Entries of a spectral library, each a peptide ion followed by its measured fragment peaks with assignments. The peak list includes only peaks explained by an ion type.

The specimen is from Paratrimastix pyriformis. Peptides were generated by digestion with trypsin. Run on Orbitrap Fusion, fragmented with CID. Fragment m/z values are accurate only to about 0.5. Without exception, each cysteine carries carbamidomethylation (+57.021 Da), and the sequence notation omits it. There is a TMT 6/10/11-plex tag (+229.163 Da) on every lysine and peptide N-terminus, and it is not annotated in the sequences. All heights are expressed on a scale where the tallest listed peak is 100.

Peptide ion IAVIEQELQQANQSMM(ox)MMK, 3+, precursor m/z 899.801
376.29	71	y1
513.34	22	b3
623.11	21	y8++
626.50	28	b4
638.39	42	y3
691.28	27	b10++
722.90	32	y10++
785.33	39	y4
786.75	40	y11++
848.22	100	b13++
1003.52	71	y6
1004.47	32	y6 13C
1012.65	32	b7
1030.58	22	b16++
1125.74	37	b8
1126.72	24	b8 13C
1131.62	25	y7
1245.66	35	y8
1253.93	52	b9
1381.89	23	b10
1382.75	21	b10 13C
Posterior probability: 90%
Alternative assignments: IAVIEQELQQANQSM(ox)MMMK, probability 5%

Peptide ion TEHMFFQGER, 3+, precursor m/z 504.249
175.19	7	y1
299.34	79	b3++
361.26	18	y3
364.89	76	b4++
392.41	6	y6++
438.39	57	b5++
457.92	23	y7++
460.22	32	b2
461.30	8	b2 13C
472.18	10	y4-NH3
489.42	43	y4
498.36	27	prec-H2O+++
526.45	4	y8++
569.39	5	a3
575.94	20	b7++
597.34	82	b3
598.38	16	b3 13C
604.33	5	b8++
636.34	68	y5
637.30	19	y5 13C
668.97	12	b9++
728.31	11	b4
783.70	100	y6
914.45	13	y7
915.58	7	y7 13C
Posterior probability: 99%

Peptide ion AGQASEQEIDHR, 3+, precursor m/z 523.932
312.24	97	y2
322.65	15	b5++
378.38	35	b6-H2O++
387.07	15	b6++
390.15	19	y6-H2O++
399.19	19	y6++
427.22	47	y3
454.85	28	y7-H2O++
486.41	68	b3
507.13	60	y8++
518.09	100	prec-H2O+++
540.27	42	y4
541.13	15	y4 13C
557.32	83	b4
558.31	17	b4 13C
626.30	22	b5-H2O or y11-H2O++
644.26	57	b5
669.28	51	y5
670.27	15	y5 13C
698.37	32	b11++
773.32	62	b6
774.33	16	b6 13C
797.17	25	y6
901.45	15	b7
1030.65	16	b8
Posterior probability: 99%